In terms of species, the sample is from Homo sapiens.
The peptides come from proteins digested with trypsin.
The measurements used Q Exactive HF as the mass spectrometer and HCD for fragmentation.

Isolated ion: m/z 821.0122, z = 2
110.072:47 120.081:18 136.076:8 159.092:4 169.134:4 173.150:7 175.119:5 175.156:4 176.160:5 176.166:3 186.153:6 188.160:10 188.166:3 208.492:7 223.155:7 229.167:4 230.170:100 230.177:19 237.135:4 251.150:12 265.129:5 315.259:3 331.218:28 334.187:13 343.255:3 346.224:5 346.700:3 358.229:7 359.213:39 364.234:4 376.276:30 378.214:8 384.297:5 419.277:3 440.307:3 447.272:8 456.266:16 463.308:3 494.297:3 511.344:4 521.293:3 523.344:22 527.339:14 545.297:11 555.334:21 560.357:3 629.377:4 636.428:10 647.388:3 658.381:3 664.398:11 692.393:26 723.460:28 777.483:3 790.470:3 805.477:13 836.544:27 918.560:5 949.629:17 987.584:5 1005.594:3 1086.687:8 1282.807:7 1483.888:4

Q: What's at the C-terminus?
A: Lysine, K.

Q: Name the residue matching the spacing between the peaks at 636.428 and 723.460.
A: The separation is 87.032, consistent with serine (S) at residue mass 87.032.

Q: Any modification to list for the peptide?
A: Yes, the peptide carries a TMT 6/10/11-plex tag on the N-terminus and a TMT 6/10/11-plex tag on K10.

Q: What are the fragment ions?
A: y1 +K[TMT6plex] = 376.276; y2 +F = 523.344; y3 +L = 636.428; y4 +S = 723.460; y5 +L = 836.544; y6 +L = 949.629; y7 +H = 1086.687; y9 +PV = 1282.807; b1 +[TMT6plex]-E = 359.213; b2 +P = 456.266; b3 +V = 555.334; b4 +H = 692.393; b5 +L = 805.477; b6 +L = 918.560; b7 +S = 1005.594; b7-18 = 987.584; b7-18(2+) = 494.297; a1 = 331.218; a3 = 527.339; a4 = 664.398; a5 = 777.483; HL-28 internal = 223.155; VH internal = 237.135; HL internal = 251.150; PVH internal = 334.187; HLL internal = 364.234; PVHL internal = 447.272; PVHLL internal = 560.357; PVHLLS internal = 647.388; imm. H = 110.072; imm. F = 120.081; whole tag = 230.170

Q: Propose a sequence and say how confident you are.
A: [TMT6plex]-EPVHLLSLFK[TMT6plex]
Posterior probability: 0.99

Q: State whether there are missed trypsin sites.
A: Zero missed sites.